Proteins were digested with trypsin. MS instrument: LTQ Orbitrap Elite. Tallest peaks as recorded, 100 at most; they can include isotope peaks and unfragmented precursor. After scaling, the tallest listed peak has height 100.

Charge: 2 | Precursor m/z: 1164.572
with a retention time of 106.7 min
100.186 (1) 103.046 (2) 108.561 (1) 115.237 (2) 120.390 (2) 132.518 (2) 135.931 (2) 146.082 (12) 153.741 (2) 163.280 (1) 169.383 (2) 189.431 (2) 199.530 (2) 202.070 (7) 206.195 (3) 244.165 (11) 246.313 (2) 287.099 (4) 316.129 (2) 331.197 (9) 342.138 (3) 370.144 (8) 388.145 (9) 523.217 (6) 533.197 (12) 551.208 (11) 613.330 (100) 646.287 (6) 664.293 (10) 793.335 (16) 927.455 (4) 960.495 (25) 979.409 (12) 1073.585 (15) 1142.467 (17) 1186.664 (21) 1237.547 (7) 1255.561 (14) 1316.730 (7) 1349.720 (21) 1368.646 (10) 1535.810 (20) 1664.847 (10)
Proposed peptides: none found
Observed mass: 2327.129 Da